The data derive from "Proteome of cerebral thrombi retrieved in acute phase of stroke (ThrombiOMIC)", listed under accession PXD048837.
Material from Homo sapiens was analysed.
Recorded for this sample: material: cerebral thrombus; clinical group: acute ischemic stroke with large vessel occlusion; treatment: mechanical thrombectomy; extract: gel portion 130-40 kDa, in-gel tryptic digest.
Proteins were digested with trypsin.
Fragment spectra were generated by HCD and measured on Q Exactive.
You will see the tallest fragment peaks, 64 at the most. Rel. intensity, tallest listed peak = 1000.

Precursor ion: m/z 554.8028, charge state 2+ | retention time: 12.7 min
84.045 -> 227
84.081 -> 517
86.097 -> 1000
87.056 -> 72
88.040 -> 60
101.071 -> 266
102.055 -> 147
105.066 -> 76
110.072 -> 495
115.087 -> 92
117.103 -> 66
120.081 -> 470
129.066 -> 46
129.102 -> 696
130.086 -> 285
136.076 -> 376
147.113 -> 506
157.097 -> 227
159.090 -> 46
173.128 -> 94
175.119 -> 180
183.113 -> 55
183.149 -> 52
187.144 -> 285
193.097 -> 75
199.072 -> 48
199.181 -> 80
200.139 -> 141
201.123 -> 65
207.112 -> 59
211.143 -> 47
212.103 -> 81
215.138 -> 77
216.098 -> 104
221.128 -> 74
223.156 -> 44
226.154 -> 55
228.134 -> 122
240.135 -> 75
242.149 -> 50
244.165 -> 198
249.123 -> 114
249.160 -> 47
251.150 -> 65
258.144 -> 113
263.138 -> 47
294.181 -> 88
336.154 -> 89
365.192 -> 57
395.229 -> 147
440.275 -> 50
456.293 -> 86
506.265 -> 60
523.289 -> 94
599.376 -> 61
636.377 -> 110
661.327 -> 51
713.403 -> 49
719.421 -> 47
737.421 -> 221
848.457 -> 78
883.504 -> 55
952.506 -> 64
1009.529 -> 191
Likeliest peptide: VGSQTLQTFK
Conf.: very strong, 99%
Modifications: none
Theoretical neutral mass: 1107.5924 Da
Mass error: -1.2 ppm
Cleavages seen: 8 of 9
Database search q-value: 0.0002
Protein match: Integrin alpha-IIb (ITGA2B, P08514)
Taxon: Homo sapiens
Precursor neutral mass: 1107.591 Da
Ions assigned: immonium Q-NH3 84.045, immonium K-NH3 84.081, immonium L/I 86.097, immonium Q 101.071, immonium F 120.081, a2 129.102, y1-NH3 130.086, y1 147.113, b2 157.097, int TL-CO 187.144, int TL 215.138, int SQ 216.098, int TF-CO 221.128, int LQ 242.149, int TF 249.123, y2 294.181, y3 395.229, y4-NH3 506.265, y4 523.289, y5 636.377, y6 737.421, y7-NH3 848.457, y8 952.506, y9 1009.529